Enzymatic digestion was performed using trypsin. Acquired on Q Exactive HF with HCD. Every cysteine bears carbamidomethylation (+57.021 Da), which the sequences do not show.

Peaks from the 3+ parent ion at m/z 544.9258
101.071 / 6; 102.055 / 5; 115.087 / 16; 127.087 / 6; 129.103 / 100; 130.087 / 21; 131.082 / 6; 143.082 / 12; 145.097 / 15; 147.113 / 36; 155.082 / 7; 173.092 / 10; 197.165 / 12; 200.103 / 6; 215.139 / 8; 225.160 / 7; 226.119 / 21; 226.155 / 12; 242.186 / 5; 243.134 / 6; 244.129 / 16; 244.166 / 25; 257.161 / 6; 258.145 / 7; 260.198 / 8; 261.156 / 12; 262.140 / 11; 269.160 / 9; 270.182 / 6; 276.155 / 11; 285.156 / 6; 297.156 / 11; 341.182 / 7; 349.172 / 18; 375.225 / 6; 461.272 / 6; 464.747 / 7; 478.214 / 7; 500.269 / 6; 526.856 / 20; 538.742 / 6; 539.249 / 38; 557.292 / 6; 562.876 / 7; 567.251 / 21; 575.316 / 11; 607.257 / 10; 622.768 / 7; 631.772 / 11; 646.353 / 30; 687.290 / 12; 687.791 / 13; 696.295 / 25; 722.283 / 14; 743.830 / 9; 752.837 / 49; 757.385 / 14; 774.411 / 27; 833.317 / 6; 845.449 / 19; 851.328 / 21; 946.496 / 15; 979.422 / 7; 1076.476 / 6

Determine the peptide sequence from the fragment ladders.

Given a precursor m/z of 544.9258 and a charge of 3+, the neutral mass equals 1631.756 Da.

y series, reading in from the C-terminus, initial value water plus a proton (19.018):
y1 147.113: +128.095 = K
y2 262.140: +115.027 = D
y3 349.172: +87.032 = S
y4 478.214: +129.042 = E
y5 607.257: +129.043 = E
y6 722.283: +115.026 = D
y7 851.328: +129.045 = E
y8 979.422: +128.094 = K
y9 1076.476: +97.054 = P
Final y -> MH+: 556.29 = an unread stretch

Here is the b series, read from the N-terminus and starting from a proton (1.007):
b2 242.186: +241.179 = possibly K + L/I (order not shown)
b4 500.269: +258.083 = possibly E + E
b5 557.292: +57.023 = G

Putting the steps together: <241.179><258.083>GPKEDEESDK. This is not a full sequence.

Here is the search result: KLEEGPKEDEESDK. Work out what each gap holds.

241.179 = KL (calculated 241.179)
258.083 = EE (calculated 258.085)
Its calculated mass is 1631.753 Da, and the precursor gives 1631.756.

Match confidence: 0.99
Explained peaks:
ion	m/z
y1	147.113
y2	262.140
y3	349.172
y4	478.214
y5	607.257
y6	722.283
y7	851.328
y8	979.422
y9	1076.476
y9^2	538.742
y10^2	567.251
y11^2	631.772
y12^2	696.295
y13^2	752.837
b2	242.186
b4	500.269
b5	557.292
b13^2	743.830
y1-H2O	129.103
y1-NH3	130.087
y2-H2O	244.129
y7-H2O	833.317
y11-H2O^2	622.768
y12-H2O^2	687.290
b2-NH3	225.160
prec-NH3^3	539.249
internal GP-CO	127.087
internal GP	155.082
internal LE-CO	215.139
internal PK	226.155
internal LE	243.134
internal KE	258.145
E immonium	102.055
y12-H2O^2 13C	687.791